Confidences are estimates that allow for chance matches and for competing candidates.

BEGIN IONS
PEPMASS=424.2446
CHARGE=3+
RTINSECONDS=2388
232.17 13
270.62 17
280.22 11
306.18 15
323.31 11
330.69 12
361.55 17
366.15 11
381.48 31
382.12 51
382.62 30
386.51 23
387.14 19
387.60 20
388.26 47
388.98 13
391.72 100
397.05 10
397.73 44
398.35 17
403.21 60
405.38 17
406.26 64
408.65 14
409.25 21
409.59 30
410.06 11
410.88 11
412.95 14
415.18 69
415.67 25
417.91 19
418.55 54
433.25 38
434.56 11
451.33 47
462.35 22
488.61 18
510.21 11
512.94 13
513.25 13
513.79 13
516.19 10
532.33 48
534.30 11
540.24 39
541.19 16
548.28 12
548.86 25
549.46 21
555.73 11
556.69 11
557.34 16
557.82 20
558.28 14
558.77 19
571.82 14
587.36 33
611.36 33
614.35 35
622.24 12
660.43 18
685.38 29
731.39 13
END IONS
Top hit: (tmtpro)-GAVQAHLDR
Est. probability: 0.99
Elemental formula: C48[13C]7H92N16[15N]2O16 | Cleavages seen: 6 of 8 | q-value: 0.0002 | Source protein: Lanthionine biosynthesis protein LanB (KY5_0111c, A0A291Q0E3) | Location: 1039-1047 | Neutral mass: 1269.712 Da | Order taken from the database: G1-A2, L7-D8
Identified fragments:
y3: 403.21
y4: 540.24
y4(2+): 270.62
y5: 611.36
y5(2+): 306.18
b2: 433.25
b3: 532.33
b4: 660.43
b4(2+): 330.69
b5: 731.39
b8(2+): 548.86
precursor-H2O(3+): 418.55
y4 isotope: 541.19

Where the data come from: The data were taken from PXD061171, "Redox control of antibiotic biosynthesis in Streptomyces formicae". The biological source of the sample is Streptomyces formicae. Enzyme used for proteolysis: trypsin. Setup: Orbitrap Eclipse, CID. Expect fragment mass errors of up to 0.5 m/z.